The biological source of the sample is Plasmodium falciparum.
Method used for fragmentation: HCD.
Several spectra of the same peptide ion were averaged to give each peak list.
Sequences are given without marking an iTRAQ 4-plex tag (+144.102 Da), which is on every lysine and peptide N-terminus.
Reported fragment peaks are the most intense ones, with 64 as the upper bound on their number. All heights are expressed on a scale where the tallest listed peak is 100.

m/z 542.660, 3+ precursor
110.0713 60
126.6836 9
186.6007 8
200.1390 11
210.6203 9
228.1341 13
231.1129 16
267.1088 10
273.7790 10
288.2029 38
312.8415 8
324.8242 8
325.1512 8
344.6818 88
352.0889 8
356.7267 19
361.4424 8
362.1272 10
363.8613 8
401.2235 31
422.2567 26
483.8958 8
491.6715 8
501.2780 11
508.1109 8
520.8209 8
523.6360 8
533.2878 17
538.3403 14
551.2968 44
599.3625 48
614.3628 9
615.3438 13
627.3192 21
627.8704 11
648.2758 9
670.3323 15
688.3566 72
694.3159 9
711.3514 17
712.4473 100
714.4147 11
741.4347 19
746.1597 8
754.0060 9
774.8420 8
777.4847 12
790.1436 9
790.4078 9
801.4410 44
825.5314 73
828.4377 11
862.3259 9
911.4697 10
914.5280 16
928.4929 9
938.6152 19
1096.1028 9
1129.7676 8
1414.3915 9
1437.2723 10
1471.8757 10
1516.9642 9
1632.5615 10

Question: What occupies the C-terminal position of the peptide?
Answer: K (lysine).

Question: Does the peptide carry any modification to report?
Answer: Modifications to report: none.

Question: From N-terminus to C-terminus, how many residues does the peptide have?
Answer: It contains 11 residues.

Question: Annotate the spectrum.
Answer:
422.2567	y2 +MK
551.2968	y3 +E
688.3566	y4 +H
344.6818	y4^2
801.4410	y5 +I
401.2235	y5^2
914.5280	y6 +I
627.8704	y9^2 +INL
599.3625	b4
712.4473	b5 +L
825.5314	b6 +I
938.6152	b7 +I
538.3403	b8^2 +H
533.2878	y3-18
200.1390	int(IN-28)
228.1341	int(IN)
267.1088	int(HE)
110.0713	immonium H

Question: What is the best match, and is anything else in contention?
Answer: NIINLIIHEMK
P(correct): 0.99

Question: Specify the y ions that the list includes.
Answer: y2, y3, y4, y5, y6 and y9.

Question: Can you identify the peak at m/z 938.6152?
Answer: m/z 938.6152 is b7: the first 7 residues (NIINLII), charge 1+.

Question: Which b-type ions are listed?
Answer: b4, b5, b6, b7 and b8.